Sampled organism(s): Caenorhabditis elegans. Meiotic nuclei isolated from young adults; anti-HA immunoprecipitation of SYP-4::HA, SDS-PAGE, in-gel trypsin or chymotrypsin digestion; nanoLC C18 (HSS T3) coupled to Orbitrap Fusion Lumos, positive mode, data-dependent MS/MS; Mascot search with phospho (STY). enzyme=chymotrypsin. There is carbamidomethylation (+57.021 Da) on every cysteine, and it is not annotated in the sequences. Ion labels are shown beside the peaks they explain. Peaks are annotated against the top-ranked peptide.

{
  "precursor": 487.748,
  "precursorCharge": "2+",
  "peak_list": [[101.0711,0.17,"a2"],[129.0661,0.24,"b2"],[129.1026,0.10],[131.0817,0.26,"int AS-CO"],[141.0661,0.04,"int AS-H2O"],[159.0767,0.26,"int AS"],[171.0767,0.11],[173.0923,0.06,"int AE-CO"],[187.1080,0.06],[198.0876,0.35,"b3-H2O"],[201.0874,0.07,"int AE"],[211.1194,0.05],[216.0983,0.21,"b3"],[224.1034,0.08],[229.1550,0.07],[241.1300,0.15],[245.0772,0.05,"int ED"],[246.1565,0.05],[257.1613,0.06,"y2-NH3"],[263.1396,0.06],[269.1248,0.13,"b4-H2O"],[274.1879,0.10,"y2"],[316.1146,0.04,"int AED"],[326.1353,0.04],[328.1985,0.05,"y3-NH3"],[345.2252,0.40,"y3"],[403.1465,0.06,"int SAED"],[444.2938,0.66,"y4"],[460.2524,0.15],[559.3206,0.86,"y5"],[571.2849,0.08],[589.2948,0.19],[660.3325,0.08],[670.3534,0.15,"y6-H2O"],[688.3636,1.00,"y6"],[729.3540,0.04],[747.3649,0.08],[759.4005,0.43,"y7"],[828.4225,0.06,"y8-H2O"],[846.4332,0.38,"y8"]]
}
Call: GASAEDVARV (prob. 99%)
Mods: none | Molecular formula: C39H67N13O16 | Protein match: Dihydrolipoyl dehydrogenase, mitochondrial (dld-1, O17953) | Protein positions: 459-468 | Peptide ends: one end was not made by the enzyme | Residues whose order the peaks leave open: G1-A2, R9-V10